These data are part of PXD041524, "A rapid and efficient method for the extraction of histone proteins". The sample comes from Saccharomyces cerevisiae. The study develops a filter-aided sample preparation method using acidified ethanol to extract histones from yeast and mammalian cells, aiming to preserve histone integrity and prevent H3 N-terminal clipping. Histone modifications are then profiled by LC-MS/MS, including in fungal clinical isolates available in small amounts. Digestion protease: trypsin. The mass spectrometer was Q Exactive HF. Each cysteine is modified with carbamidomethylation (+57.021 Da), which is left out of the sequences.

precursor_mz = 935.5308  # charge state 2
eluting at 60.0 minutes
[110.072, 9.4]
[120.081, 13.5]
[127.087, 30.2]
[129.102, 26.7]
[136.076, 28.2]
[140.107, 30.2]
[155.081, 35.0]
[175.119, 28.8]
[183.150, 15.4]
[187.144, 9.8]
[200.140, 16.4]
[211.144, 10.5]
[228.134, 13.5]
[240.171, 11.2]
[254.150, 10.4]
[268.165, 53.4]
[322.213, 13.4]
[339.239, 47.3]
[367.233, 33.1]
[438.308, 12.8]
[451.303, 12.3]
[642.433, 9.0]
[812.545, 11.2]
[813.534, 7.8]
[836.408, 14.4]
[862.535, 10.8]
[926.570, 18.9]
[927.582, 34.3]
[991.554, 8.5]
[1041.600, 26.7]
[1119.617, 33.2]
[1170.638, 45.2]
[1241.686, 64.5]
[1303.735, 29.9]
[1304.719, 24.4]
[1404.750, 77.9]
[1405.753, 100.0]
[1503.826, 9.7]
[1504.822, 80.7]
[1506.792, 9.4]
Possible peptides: {"GPLVVYAEDNGIVK(prop)ALR": 0.85}
Mods: propionylation on K14; Theoretical neutral mass: 1869.0360 Da; Precursor error: +5.9 ppm; Intensity explained: 61%; Backbone bonds with an ion: 11 of 16; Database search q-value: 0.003; Measured neutral mass: 1869.047 Da
Peak assignments: {"127.09": "a2+", "136.08": "immonium Y", "155.08": "b2+", "175.12": "y1+", "183.15": "int(PL-CO)", "211.14": "int(PL)", "240.17": "a3+", "268.17": "b3+", "339.24": "a4+", "367.23": "b4+", "642.43": "y5+", "812.55": "y7+", "926.57": "y8+", "1041.60": "y9+", "1170.64": "y10+", "1241.69": "y11+", "1404.75": "y12+", "1405.75": "y12+ iso1", "1503.83": "y13+"}